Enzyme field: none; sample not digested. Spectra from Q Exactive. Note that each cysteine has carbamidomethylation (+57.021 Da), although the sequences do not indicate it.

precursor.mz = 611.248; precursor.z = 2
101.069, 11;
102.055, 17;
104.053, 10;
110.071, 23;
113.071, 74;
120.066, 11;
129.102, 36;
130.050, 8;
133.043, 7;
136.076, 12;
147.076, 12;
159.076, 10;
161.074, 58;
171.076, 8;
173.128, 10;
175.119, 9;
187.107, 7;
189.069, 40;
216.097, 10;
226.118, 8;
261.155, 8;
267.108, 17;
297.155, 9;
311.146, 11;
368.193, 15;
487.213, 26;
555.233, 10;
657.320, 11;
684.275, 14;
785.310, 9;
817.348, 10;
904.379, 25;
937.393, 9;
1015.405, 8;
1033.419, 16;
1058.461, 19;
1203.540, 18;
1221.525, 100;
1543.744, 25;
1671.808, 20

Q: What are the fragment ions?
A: 102.055: y1-H2O; 104.053: M immonium; 110.071: H immonium; 120.066: y1; 133.043: C(cam) immonium; 161.074: a2; 189.069: b2; 487.213: y4; 657.320: y6; 817.348: y7; 904.379: y8; 1015.405: y9-H2O; 1033.419: y9

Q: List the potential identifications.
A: GMESCGIHETT (confidence 99%)

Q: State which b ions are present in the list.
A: b2.